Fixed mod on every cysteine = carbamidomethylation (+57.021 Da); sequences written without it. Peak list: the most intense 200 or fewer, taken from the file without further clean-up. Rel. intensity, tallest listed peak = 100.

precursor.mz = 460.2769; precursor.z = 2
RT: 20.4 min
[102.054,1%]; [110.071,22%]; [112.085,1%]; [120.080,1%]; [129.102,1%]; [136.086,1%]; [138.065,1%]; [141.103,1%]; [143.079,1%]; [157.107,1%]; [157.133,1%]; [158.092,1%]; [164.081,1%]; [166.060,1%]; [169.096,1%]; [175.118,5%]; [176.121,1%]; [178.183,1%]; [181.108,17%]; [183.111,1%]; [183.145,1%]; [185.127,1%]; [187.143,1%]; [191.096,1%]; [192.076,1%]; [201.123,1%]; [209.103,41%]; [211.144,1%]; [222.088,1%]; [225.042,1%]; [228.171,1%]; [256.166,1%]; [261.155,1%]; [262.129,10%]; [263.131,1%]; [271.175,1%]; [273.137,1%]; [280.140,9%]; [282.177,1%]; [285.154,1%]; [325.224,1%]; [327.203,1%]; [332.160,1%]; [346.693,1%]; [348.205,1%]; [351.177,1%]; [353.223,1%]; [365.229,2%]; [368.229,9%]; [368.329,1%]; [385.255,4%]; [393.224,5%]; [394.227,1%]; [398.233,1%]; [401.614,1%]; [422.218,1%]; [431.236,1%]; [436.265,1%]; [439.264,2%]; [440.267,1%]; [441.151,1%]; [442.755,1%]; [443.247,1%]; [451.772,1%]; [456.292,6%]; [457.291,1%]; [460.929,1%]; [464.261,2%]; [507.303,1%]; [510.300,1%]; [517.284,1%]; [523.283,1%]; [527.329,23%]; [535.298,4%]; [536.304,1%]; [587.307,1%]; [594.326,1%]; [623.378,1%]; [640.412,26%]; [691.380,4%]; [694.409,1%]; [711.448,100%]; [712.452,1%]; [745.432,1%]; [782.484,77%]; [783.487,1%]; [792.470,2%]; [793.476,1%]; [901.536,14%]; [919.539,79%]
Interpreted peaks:
- 175.118: y(1)
- 385.255: y(3)
- 456.292: y(4)
- 527.329: y(5)
- 640.412: y(6)
- 711.448: y(7)
- 782.484: y(8)
- 209.103: b(2)
- 280.140: b(3)
- 393.224: b(4)
- 464.261: b(5)
- 535.298: b(6)
- 745.432: b(8)
- 157.107: y(1)-18
- 158.092: y(1)-17
- 271.175: y(2)-17
- 368.229: y(3)-17
- 439.264: y(4)-17
- 510.300: y(5)-17
- 262.129: b(3)-18
- 517.284: b(6)-18
- 181.108: a(2)
- 365.229: a(4)
- 436.265: a(5)
- 507.303: a(6)
- 919.539: parent
- 141.103: internal AP-28
- 157.133: internal AI-28
- 169.096: internal AP
- 185.127: internal AI
- 211.144: internal PL
- 256.166: internal AAI
- 327.203: internal AAIA
- 110.071: imm. H
- 112.085: imm. R-17
- 176.121: y(1) 13C
- 263.131: b(3)-18 13C
- 394.227: b(4) 13C
- 440.267: y(4)-17 13C
- 457.291: y(4) 13C
- 536.304: b(6) 13C
- 712.452: y(7) 13C
- 783.487: y(8) 13C
Best candidate: HAAIAAPLR
Match confidence: 99%
Mods: none | Elemental formula: C41H70N14O10 | Monoisotopic mass: 918.5399 Da | Precursor mass error: -0.7 ppm | Share of listed intensity explained: 92% | Protein: SD17909p (Cnx99A, Q86P47) | Residues: 205-213 | Species: Drosophila melanogaster | Measured neutral mass: 918.539 Da | Order not shown by the fragments: P7-L8

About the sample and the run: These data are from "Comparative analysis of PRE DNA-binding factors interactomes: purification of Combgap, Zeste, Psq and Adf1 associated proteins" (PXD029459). Taxon: Drosophila melanogaster. Recorded for this sample: strain: S2 cells; material: nuclear extract; extract: immunoprecipitation eluate. Protease used: trypsin. Mass spectrometer used: Orbitrap Fusion Lumos.